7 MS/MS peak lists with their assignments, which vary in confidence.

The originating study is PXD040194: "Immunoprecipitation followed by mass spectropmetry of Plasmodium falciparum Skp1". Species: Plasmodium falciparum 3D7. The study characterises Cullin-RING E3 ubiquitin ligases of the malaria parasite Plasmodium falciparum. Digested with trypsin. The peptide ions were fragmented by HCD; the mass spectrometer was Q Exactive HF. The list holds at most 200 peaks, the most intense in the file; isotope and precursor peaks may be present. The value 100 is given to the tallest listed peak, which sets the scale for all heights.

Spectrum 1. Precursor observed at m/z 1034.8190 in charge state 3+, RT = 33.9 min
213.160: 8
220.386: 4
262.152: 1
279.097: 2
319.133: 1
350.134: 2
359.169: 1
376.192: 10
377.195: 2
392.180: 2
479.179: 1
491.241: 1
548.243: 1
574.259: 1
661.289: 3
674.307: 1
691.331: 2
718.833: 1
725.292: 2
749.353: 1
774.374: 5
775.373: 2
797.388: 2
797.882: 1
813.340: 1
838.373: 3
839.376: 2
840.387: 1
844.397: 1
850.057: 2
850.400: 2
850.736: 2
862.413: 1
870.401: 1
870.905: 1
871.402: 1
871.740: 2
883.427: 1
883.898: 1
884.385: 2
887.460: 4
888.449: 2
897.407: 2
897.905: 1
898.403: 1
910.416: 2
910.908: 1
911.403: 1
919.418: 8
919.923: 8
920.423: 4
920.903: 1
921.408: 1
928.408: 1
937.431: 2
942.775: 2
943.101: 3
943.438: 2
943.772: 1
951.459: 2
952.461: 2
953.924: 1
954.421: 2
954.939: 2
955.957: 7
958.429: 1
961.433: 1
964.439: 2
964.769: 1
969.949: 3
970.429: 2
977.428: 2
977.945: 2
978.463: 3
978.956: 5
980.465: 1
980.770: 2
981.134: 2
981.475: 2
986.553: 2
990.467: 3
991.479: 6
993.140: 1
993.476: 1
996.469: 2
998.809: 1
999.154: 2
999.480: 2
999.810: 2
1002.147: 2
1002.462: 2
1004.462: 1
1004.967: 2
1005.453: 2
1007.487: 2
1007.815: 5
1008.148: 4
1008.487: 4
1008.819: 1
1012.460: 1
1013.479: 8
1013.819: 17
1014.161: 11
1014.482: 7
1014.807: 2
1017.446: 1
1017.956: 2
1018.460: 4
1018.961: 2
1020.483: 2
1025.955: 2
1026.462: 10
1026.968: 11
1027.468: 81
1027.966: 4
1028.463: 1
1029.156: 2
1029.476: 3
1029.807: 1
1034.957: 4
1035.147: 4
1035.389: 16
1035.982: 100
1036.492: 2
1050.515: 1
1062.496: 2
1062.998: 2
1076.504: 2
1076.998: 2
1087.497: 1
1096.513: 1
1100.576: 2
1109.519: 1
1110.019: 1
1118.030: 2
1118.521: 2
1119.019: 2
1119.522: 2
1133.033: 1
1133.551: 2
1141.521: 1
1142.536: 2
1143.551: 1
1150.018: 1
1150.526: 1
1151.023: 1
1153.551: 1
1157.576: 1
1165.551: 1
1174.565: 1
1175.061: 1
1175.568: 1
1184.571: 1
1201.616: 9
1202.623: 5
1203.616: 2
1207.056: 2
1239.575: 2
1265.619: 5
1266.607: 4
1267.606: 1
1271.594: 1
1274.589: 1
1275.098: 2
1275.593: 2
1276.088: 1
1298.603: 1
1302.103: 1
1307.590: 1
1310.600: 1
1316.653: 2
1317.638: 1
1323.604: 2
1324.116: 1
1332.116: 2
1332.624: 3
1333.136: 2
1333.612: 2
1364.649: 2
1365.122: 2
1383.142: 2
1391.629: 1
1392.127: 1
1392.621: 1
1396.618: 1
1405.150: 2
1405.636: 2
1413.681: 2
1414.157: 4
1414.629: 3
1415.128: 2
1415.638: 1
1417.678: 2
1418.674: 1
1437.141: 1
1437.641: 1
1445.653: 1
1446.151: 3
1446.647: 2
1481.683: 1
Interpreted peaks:
  1013.819 p-CH4SO+++ iso1
  1014.161 p-CH4SO+++ iso2
  376.192 y3
  1201.616 y11-CH4SO
  1013.479 p-CH4SO+++
  919.923 b16++ iso1
  213.160 b2
  919.418 b16++
  1202.623 y11-CH4SO iso1
  1265.619 y11
  774.374 y7-CH4SO
  887.460 y8-CH4SO
  920.423 b16++ iso2
  1018.460 b18-NH3++
  838.373 y7
  969.949 b17++
  661.289 y6-CH4SO
  1446.151 y25++ iso1
  1100.576 y10-CH4SO
  910.416 b16-H2O++
  951.459 y8
  1029.156 p-NH3+++
  725.292 y6
  1076.998 b19++ iso1
  1316.653 y12-CH4SO
  1018.961 b18-NH3++ iso1
  1446.647 y25++ iso2
  1203.616 y11-CH4SO iso2
  952.461 y8 iso1
  839.376 y7 iso1
  1076.504 b19++
  775.373 y7-CH4SO iso1
  377.195 y3 iso1
  840.387 y7 iso2
  1133.033 b20++
  1050.515 y9
  1437.641 y25-NH3++ iso1
  961.433 b17-NH3++
  1307.590 b11
  574.259 y5-CH4SO
  262.152 y2
  1437.141 y25-NH3++
  491.241 b4
  1445.653 y25++
  958.429 y17-NH3++
  359.169 y3-NH3
  1481.683 y13
Top candidate: VLYDAEISQIHQSVTDTNVILSM(ox)DNSR and a calcium ion in place of two protons (+37.947 Da), position not fixed by the fragments
Posterior probability: 0.40
Runners-up: none

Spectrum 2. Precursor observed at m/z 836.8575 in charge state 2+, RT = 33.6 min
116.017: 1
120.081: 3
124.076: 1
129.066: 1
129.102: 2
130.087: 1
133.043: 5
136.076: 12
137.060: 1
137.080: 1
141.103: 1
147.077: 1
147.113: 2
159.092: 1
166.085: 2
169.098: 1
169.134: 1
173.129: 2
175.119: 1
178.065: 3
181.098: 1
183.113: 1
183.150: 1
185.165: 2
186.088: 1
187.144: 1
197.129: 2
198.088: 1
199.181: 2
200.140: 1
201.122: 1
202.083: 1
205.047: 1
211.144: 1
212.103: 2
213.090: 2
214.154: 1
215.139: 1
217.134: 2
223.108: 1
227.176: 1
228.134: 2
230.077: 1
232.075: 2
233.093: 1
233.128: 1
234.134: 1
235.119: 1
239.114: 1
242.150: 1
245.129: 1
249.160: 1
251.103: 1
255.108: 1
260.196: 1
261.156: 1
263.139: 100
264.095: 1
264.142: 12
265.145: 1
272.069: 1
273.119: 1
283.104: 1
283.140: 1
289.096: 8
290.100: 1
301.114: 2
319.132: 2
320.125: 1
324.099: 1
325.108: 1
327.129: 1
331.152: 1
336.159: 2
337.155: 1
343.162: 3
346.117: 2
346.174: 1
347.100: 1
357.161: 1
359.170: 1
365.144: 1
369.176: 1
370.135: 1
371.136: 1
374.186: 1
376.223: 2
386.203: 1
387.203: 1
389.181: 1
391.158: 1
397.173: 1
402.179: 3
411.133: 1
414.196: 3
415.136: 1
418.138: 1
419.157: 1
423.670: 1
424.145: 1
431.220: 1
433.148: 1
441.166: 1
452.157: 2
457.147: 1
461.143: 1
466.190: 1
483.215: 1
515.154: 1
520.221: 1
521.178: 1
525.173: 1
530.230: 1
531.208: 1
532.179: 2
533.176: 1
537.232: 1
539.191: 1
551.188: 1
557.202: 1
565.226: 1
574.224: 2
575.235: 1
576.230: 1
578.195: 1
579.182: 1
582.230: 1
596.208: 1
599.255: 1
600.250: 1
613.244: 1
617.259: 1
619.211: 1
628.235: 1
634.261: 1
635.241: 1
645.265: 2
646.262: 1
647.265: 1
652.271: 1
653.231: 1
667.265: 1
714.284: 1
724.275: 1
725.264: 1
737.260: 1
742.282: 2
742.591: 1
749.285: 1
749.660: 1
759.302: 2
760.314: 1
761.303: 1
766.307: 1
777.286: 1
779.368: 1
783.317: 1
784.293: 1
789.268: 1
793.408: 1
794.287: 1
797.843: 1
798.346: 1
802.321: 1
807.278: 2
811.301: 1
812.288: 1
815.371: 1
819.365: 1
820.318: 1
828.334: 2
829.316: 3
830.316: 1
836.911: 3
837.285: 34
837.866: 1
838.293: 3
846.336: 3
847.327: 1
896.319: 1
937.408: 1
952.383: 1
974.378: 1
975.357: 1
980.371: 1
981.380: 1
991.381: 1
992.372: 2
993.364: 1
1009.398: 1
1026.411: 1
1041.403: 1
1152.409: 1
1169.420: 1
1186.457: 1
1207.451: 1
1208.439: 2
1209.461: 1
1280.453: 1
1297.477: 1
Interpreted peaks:
  263.139 y2
  136.076 imm Y
  264.142 y2 iso1
  289.096 int. C(cam)Q
  133.043 imm C(cam)
  343.162 b3
  414.196 b4
  846.336 b8
  120.081 imm F
  402.179 int. C(cam)QI
  829.316 b8-NH3
  228.134 b2
  232.075 int. AC(cam)
  828.334 p-NH3++
  992.372 b9-NH3
  645.265 b6
  574.224 b5
  301.114 int. NDA
  346.117 int. C(cam)AN
  759.302 b7
  742.282 b7-NH3
  166.085 y1
  452.157 int. YC(cam)Q
  376.223 y3
  1009.398 b9
  347.100 int. DAC(cam)
  324.099 int. YC(cam)
  230.077 int. ND
  365.144 int. NSY
  628.235 b6-NH3
  433.148 int. C(cam)ANS
  255.108 int. ANS-H2O
  461.143 int. NDAC(cam)
  539.191 int. SYC(cam)Q
  223.108 int. SY-CO
  242.150 int. QI
  183.150 int. IP-CO
  1152.409 b10-NH3
  202.083 int. NS
  386.203 a4
  273.119 int. ANS
  991.381 b9-H2O
  214.154 int. QI-CO
  411.133 int. SYC(cam)
  557.202 b5-NH3
  1169.420 b10
  211.144 int. IP
  397.173 b4-NH3
  418.138 int. DAC(cam)A
  1280.453 b11-NH3
  186.088 int. AN
  245.129 y2-H2O
  830.316 b8-NH3 iso1
  290.100 int. C(cam)Q iso1
  646.262 b6 iso1
  1297.477 b11
  137.080 imm Y iso1
  200.140 a2
  265.145 y2 iso2
  525.173 int. NSYC(cam)
  233.093 int. SY-H2O
  251.103 int. SY
Top candidate: LNDAC(cam)ANSYC(cam)QIPF
Posterior probability: 0.99
Runners-up: none
Chemical formula: C71H105N19O24S2
Monoisotopic mass: 1671.7021 Da
Error: -1.0 ppm
Share of listed intensity explained: 56%
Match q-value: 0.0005
Cleavage: one end was not made by the enzyme

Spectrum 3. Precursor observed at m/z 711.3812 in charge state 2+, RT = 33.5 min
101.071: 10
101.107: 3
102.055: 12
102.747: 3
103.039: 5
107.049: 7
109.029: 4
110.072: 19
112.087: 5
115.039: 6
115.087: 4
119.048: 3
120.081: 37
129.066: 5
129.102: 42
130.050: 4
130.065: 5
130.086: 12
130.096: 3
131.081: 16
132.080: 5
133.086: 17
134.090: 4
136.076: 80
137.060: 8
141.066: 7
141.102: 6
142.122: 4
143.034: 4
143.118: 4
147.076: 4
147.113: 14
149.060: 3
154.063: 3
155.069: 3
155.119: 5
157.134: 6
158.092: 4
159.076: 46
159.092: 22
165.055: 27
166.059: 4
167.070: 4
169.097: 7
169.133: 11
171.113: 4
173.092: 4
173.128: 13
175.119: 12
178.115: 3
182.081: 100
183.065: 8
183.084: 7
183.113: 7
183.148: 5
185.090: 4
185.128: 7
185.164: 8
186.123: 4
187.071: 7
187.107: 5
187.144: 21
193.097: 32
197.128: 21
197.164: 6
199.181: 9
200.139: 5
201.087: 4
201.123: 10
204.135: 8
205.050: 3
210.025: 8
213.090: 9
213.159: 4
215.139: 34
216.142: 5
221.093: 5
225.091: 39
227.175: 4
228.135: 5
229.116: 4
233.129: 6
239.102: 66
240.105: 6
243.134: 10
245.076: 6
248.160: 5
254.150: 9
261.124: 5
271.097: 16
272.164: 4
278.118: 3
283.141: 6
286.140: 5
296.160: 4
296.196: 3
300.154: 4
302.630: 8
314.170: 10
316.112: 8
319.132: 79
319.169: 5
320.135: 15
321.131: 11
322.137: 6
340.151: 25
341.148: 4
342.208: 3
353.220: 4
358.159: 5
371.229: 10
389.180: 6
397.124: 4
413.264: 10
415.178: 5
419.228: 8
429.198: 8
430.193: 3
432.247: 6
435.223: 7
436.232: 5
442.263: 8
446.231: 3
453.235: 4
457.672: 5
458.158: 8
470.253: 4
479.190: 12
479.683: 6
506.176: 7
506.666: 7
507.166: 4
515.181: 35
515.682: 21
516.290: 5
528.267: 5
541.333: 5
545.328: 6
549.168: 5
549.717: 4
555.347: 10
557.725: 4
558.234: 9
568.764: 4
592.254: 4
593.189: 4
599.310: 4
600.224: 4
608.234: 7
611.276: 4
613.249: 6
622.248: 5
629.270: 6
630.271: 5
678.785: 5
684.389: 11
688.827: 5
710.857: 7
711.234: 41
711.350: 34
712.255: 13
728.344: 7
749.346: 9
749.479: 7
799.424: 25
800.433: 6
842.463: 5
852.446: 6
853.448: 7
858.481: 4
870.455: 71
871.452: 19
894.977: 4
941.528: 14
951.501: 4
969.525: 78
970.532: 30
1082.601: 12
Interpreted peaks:
  182.081 y1
  136.076 imm Y
  969.525 b9
  870.455 b8
  239.102 y2
  970.532 b9 iso1
  340.151 y3
  799.424 b7
  871.452 b8 iso1
  941.528 a9
  1082.601 b10
  102.055 imm E
  684.389 b6
  371.229 b3
  555.347 b5
  314.170 int. LEA
  316.112 int. EDA
  429.198 int. ALED
  442.263 b4
  435.223 y4-H2O
  183.084 y1 iso1
  853.448 b8-H2O iso1
  322.137 y3-H2O
  852.446 b8-H2O
  800.433 b7 iso1
  240.105 y2 iso1
  842.463 a8
  286.140 int. DAV
  358.159 int. LED
  221.093 y2-H2O
  353.220 b3-H2O
  296.160 int. LEA-H2O
  453.235 y4
  951.501 b9-H2O
  101.107 a1
Top candidate: KLEALEDAVLTGY
Posterior probability: 0.99
Runners-up: none
Chemical formula: C64H104N14O22
Monoisotopic mass: 1420.7450 Da
Error: +2.0 ppm
Share of listed intensity explained: 34%
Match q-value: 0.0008
Cleavage: one end was not made by the enzyme

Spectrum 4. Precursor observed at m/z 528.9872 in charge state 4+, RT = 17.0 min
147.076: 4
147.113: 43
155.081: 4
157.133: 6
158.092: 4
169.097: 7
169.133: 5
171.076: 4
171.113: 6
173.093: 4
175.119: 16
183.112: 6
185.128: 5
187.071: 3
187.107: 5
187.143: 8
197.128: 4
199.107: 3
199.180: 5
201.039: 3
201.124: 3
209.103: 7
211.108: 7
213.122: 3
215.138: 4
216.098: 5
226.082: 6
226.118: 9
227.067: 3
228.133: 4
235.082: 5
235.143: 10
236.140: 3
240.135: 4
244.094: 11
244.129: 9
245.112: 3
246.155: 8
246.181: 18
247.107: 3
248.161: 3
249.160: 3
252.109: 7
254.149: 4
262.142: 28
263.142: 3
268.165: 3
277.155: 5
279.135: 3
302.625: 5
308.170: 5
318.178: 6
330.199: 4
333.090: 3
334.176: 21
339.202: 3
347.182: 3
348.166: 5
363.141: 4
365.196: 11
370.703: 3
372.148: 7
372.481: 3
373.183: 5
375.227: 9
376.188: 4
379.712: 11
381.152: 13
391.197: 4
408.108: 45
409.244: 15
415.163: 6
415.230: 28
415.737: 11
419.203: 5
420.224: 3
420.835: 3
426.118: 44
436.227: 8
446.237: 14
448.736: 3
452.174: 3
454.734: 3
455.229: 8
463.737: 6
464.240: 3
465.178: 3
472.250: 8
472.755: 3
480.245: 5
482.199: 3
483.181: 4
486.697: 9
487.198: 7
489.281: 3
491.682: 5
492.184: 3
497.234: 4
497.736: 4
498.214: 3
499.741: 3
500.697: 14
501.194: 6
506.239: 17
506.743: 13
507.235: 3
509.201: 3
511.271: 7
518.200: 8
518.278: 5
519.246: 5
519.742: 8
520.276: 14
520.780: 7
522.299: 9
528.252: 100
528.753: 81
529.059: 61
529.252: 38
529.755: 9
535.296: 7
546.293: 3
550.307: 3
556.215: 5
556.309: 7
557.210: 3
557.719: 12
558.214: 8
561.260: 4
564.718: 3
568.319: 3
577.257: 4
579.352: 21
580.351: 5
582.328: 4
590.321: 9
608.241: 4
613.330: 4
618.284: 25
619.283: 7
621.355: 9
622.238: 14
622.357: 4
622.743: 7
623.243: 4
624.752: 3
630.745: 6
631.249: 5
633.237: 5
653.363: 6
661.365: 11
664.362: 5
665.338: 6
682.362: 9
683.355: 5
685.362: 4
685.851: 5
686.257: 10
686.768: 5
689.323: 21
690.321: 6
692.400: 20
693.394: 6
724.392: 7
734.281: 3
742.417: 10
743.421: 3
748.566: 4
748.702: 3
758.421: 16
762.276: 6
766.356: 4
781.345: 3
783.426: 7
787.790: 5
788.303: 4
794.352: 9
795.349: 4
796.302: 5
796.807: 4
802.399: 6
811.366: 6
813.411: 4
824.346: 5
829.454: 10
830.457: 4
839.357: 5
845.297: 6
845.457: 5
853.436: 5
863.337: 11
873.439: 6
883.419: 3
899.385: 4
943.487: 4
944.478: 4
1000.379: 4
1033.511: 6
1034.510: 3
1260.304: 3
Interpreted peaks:
  147.113 y1
  334.176 int. YGL
  579.352 y5
  246.181 y2
  409.244 y3
  622.238 b10++
  500.697 b8++
  381.152 b3
  557.719 b9++
  244.094 b2
  742.417 y6
  686.257 b11++
  622.743 b10++ iso1
  372.148 b9+++
  415.163 b10+++
  762.276 b6
  501.194 b8++ iso1
  226.082 b2-H2O
  845.297 b7-H2O
  853.436 y7-NH3
  787.790 b13-NH3++
  216.098 a2
  491.682 b8-H2O++
  580.351 y5 iso1
  796.302 b13++
  363.141 b3-H2O
  796.807 b13++ iso1
  623.243 b10++ iso2
  1000.379 b8
  372.481 b9+++ iso1
  227.067 b2-NH3
  482.199 int. ETHN
  743.421 y6 iso1
  492.184 b8-H2O++ iso1
Top candidate: DQHLDETHNEQYGLYVK plus an aluminium ion in place of three protons (+23.958 Da), site not determined
Posterior probability: 0.90
Runners-up: none

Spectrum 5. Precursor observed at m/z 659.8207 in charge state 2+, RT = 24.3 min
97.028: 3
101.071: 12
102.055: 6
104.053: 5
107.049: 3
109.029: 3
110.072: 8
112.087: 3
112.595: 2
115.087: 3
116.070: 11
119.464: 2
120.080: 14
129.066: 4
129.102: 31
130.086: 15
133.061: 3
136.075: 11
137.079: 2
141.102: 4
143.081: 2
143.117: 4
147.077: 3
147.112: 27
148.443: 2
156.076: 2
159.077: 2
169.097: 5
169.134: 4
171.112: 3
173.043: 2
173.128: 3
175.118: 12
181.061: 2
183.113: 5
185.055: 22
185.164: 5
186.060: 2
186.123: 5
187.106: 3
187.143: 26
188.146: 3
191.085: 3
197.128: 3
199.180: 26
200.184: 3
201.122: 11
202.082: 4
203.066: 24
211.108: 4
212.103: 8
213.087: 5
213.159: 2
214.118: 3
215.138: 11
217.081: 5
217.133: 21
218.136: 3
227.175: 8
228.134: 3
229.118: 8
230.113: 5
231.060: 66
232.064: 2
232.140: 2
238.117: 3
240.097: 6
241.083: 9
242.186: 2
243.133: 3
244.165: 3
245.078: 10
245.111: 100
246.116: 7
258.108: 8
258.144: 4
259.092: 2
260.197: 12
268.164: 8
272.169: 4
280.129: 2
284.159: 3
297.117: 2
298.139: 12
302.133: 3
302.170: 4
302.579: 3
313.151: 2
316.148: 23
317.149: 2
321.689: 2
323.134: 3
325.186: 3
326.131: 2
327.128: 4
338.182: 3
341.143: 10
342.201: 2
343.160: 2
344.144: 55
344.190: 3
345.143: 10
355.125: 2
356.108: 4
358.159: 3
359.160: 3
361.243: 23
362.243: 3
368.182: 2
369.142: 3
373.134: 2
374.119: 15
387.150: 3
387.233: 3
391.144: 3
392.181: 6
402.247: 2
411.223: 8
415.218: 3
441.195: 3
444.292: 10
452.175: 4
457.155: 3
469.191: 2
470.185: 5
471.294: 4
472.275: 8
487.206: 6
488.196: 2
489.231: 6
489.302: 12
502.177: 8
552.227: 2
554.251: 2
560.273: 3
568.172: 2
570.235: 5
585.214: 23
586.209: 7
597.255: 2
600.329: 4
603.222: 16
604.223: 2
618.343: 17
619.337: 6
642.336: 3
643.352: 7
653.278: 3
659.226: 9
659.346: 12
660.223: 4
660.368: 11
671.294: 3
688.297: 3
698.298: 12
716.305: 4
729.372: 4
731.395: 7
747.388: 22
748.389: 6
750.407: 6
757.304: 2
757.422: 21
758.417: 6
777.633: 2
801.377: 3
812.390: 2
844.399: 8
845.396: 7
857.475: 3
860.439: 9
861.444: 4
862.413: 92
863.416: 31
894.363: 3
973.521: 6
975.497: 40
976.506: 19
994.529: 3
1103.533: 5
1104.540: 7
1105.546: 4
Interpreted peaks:
  862.413 y7
  231.060 b2
  344.144 b3
  975.497 y8
  129.102 y1-H2O
  863.416 y7 iso1
  147.112 y1
  203.066 a2
  316.148 a3
  361.243 y3
  747.388 y6
  976.506 y8 iso1
  618.343 y5
  130.086 y1-NH3
  374.119 int. DEE
  101.071 imm Q
  489.302 y4
  260.197 y2
  844.399 y7-H2O
  502.177 int. DEEQ
  472.275 y4-NH3
  845.396 y7-H2O iso1
  102.055 imm E
  748.389 y6 iso1
  487.206 int. IDEE
  600.329 y5-H2O
  471.294 y4-H2O
  729.372 y6-H2O
  356.108 int. DEE-H2O
  369.142 int. EEQ-H2O
  358.159 int. IDE
  387.150 int. EEQ
  362.243 y3 iso1
  232.064 b2 iso1
  317.149 a3 iso1
  326.131 b3-H2O
  242.186 y2-H2O
  488.196 int. EEQT
  342.201 int. DLI
Top candidate: DDLIDEEQTIK
Posterior probability: 0.99
Runners-up: none
Chemical formula: C55H91N13O24
Monoisotopic mass: 1317.6300 Da
Error: -2.4 ppm
Share of listed intensity explained: 41%
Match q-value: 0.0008
Cleavage: one end was not made by the enzyme

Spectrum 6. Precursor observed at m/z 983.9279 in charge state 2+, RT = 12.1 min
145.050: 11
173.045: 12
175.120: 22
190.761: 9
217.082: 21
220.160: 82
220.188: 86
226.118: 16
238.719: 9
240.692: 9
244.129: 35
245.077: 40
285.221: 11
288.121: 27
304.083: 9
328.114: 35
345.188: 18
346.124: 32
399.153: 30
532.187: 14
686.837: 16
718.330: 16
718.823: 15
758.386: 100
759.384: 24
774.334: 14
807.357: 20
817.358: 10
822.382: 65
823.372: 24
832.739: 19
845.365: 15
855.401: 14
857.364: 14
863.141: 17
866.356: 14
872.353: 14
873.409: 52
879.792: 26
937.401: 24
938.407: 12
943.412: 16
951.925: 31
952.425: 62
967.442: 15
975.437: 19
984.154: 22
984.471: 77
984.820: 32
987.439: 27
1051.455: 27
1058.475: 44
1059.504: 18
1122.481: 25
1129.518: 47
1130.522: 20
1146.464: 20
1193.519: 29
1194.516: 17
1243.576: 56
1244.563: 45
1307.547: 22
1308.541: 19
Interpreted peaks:
  822.382 y7
  952.425 p-CH4SO++ iso1
  873.409 y8-CH4SO
  1129.518 y11-CH4SO
  245.077 b2
  328.114 b3-H2O
  346.124 b3
  951.925 p-CH4SO++
  399.153 b4-H2O
  1193.519 y11
  1051.455 y9
  288.121 int. TAD
  1122.481 y10
  937.401 y8
  175.120 y1
  1307.547 y12
  217.082 a2
  1130.522 y11-CH4SO iso1
  1308.541 y12 iso1
  345.188 y3-CH4SO
  1194.516 y11 iso1
  718.330 y13++
  845.365 b8
  532.187 b5
  774.334 b7
  938.407 y8 iso1
Top candidate: DETADKNAANN(deam)GEQVM(ox)SR
Posterior probability: 0.95
Runners-up: none
Chemical formula: C75H123N25O35S
Monoisotopic mass: 1965.8334 Da
Error: +4.0 ppm
Share of listed intensity explained: 42%
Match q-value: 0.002

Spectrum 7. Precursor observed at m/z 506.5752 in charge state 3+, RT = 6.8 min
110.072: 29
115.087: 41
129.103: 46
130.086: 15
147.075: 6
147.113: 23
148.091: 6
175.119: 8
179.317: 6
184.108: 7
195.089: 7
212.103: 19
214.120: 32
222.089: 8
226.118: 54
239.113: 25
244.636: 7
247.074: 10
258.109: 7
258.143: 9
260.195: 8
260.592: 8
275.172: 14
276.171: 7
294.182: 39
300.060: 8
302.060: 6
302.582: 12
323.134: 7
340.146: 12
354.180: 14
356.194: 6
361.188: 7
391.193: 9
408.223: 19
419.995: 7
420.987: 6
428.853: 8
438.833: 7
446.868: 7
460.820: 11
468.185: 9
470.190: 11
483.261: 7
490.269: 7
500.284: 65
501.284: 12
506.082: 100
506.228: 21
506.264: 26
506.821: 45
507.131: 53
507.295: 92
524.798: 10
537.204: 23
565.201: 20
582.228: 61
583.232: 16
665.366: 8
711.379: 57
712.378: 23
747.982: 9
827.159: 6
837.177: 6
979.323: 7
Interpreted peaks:
  500.284 y4
  582.228 b5
  711.379 y6
  129.103 y1-H2O
  110.072 imm H
  239.113 b2
  147.113 y1
  712.378 y6 iso1
  565.201 b5-NH3
  583.232 b5 iso1
  130.086 y1-NH3
  354.180 int. PQQ
  275.172 y2
  340.146 b6++
  501.284 y4 iso1
  258.143 y2-NH3
  468.185 b4
  483.261 y4-NH3
  356.194 y6++
Top candidate: THNN(deam)NPQPNPQQK
Posterior probability: 0.50
Runners-up: THN(deam)NNPQPNPQQK 0.45
These differ only in where the modification sits.